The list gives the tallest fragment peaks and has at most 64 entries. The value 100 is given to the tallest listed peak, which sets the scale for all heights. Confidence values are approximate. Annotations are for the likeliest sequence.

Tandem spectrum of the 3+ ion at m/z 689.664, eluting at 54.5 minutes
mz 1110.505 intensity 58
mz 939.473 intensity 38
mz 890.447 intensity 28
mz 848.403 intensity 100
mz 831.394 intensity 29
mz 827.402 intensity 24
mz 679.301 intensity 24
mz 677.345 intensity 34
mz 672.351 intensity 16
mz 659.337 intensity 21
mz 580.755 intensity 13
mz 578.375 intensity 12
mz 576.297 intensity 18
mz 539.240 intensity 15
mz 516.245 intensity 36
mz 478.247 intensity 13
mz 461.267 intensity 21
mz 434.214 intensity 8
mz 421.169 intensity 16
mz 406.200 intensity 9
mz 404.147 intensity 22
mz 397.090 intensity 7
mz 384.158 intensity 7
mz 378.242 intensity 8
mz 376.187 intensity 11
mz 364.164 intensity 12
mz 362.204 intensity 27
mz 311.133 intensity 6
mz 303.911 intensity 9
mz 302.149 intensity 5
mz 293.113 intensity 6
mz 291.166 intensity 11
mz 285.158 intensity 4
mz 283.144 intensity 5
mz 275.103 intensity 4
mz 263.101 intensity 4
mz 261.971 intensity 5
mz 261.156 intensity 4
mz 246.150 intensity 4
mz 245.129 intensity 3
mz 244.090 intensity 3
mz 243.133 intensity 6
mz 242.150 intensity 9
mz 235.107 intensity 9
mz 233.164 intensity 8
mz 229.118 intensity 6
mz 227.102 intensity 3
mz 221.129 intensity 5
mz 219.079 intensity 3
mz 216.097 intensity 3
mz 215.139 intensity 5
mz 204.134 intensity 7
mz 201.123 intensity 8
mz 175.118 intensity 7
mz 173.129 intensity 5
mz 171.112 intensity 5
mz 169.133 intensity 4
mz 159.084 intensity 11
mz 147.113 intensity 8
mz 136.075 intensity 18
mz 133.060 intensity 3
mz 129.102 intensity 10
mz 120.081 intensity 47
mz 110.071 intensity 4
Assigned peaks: 147.113 = y1, 291.166 = y3, 362.204 = y4, 461.267 = y5, 576.297 = y6, 677.345 = y7, 848.403 = y9, 1110.505 = y11, 421.169 = b3, 129.102 = y1-H2O, 659.337 = y7-H2O, 831.394 = y9-NH3, 275.103 = b2-NH3, 404.147 = b3-NH3, 516.245 = b4-H2O, 679.301 = b5-H2O, 939.473 = b7-H2O, 171.112 = VA internal, 201.123 = LD-CO internal, 215.139 = EL-CO internal, 216.097 = NT internal, 229.118 = LD internal, 235.107 = DF-CO internal, 243.133 = EL internal, 263.101 = DF internal, 293.113 = YE internal, 376.187 = FLD internal, 120.081 = immonium F, 136.075 = immonium Y
Putative peptide: QYELYFLDFGNTDVAGSK - very strong
Formula: C95H135N21O31; Calculated mass: 2065.9633 Da; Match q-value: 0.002; Order not fixed by the main ion series: Q1-E3, L4-L7, D8-F9, G10-N11, G16-S17

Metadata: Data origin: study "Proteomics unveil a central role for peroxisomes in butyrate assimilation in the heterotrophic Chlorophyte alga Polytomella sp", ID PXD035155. The sample under study is from Polytomella sp. SAG 198.80. Sample conditions: strain: SAG 198.80; material: cells; medium: HAP medium with acetate (1 gC/L); time: exponential growth phase. The sample was digested using trypsin. Data were collected on Q Exactive HF.